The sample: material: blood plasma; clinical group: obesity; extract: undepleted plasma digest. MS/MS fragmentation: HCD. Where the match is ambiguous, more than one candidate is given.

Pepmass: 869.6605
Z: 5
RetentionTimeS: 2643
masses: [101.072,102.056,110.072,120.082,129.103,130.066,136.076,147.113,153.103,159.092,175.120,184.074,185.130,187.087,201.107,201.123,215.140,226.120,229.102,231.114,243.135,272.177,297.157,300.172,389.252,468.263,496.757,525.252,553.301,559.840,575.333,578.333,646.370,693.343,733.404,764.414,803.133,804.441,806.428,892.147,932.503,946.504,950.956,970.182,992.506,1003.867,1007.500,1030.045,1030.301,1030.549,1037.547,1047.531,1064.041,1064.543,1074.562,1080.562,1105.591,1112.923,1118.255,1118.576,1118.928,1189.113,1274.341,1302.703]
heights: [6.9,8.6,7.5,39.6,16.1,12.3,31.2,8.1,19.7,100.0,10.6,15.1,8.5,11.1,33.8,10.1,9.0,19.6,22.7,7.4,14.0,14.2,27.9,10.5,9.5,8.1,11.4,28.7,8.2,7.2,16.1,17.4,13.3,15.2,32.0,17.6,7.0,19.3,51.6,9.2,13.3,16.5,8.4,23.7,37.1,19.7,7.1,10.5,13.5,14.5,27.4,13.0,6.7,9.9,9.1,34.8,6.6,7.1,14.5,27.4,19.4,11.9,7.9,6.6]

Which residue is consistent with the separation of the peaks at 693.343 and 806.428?
Difference 113.085, in line with leucine or isoleucine (L/I) (residue mass 113.084).

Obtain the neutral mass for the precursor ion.
4343.266 Da; that is (m/z − 1.00728) times 5.

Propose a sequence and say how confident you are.
PMPQAPALWIETTAYALLHLLLHEGKAEMADQASAWLTR 99%

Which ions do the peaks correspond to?
101.072 imm. Q; 102.056 imm. E; 110.072 imm. H; 136.076 imm. Y; 159.092 imm. W; 175.120 y1; 185.130 int(AL); 201.107 a2; 215.140 int(LT); 226.120 int(PQ); 229.102 b2; 243.135 int(IE); 272.177 int(LW-CO); 297.157 int(PQA); 300.172 int(LW); 389.252 y3; 468.263 int(PALW); 525.252 b5; 575.333 y4; 578.333 int(PQAPAL); 646.370 y5; 693.343 b7; 733.404 y6; 804.441 y7; 806.428 b8; 892.147 y24^3+; 932.503 y8; 946.504 y25^3+; 950.956 y17^2+; 970.182 y26^3+; 992.506 b9; 1003.867 y27^3+; 1007.500 y18^2+; 1037.547 y28^3+; 1047.531 y9; 1064.041 y19^2+; 1064.543 y19^2+ isotope; 1080.562 y29^3+; 1105.591 b10; 1118.255 y30^3+; 1118.576 y10; 1189.113 y21^2+

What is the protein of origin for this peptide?
Complement C4-A (C4A, P0C0L4), residues 1253 to 1291.

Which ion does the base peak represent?
You are looking at imm. W at m/z 159.092, which corresponds to the immonium ion of tryptophan.

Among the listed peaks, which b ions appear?
b2, b5, b7, b8, b9 and b10.

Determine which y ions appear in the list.
y1, y3, y4, y5, y6, y7, y8, y9, y10, y17, y18, y19, y21, y24, y25, y26, y27, y28, y29 and y30.